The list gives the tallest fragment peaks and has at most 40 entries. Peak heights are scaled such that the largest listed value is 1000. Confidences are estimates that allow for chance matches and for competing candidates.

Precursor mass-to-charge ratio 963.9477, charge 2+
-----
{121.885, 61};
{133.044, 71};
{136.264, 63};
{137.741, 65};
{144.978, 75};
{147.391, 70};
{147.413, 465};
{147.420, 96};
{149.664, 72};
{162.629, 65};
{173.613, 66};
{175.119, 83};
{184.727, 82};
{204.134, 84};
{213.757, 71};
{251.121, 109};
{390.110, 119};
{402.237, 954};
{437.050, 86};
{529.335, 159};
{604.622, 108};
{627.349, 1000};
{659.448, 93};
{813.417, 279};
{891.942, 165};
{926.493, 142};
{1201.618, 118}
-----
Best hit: MFC[+57.0215]NDYGLLWPQPTGK
Conf.: 90%
Mods: carbamidomethylation on C3
Monoisotopic mass: 1925.8804 Da
Precursor error: +0.2 ppm
Explained intensity: 55%
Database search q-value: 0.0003
Order not fixed by the main ion series: M1-L8, P11-Q12, P13-T14, G15-K16
What each peak is: 133.044 imm C(cam), 204.134 y(2), 251.121 a(2), 402.237 y(4), 627.349 y(6), 813.417 y(7), 926.493 y(8)

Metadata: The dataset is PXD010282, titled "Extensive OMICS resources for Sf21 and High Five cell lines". The study's record names Spodoptera frugiperda and Trichoplusia ni. Recorded for this sample: strain: High Five; material: cells; extract: tryptic peptides, high pH reversed-phase prefractionated; method: MaxQuant Andromeda peak list, HCD FTMS. Proteins were cut into peptides with trypsin. Charge deconvolution was applied to those fragments whose charge was readable.